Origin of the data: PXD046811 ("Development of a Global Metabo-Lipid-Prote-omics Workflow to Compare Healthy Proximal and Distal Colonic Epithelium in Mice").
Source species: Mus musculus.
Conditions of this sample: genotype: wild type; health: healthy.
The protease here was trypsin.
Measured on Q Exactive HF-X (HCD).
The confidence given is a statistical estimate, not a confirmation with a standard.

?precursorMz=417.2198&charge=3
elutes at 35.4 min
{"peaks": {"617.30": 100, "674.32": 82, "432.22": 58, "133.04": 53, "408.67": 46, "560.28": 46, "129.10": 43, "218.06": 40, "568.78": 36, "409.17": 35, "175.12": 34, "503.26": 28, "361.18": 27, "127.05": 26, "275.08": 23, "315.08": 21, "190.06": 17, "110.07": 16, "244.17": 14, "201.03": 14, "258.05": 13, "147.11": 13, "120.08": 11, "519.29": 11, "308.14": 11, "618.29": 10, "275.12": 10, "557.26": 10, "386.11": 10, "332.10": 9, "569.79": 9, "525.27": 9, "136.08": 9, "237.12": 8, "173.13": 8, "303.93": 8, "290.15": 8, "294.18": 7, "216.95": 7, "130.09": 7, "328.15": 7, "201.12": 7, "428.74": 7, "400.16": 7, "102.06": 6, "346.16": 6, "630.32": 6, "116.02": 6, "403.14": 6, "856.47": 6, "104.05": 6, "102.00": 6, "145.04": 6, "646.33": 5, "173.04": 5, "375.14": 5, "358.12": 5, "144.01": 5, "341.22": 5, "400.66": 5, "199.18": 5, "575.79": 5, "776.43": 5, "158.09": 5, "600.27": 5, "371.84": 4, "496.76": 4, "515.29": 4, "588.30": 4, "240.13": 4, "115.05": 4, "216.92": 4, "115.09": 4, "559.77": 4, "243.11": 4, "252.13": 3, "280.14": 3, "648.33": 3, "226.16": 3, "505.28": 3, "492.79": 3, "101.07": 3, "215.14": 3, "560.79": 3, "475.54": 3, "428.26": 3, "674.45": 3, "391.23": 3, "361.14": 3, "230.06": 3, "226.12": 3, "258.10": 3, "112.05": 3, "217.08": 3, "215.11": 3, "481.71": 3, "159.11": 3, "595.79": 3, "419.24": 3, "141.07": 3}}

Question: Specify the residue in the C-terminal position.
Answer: Lysine, K.

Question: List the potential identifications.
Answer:
1. ISGSEKEPQFK [99%]

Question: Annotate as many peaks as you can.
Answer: 129.10 y1-H2O, 568.78 y10++, 147.11 y1, 120.08 immonium F, 519.29 y4, 525.27 y9++, 173.13 a2, 294.18 y2, 130.09 y1-NH3, 201.12 b2, 102.06 immonium E, 630.32 y5-H2O, 776.43 y6, 496.76 y8++, 240.13 b3-H2O, 559.77 y10-H2O++, 648.33 y5, 101.07 immonium Q

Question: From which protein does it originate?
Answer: Vacuolar fusion protein CCZ1 homolog (Ccz1, Q8C1Y8), residues 365 to 375.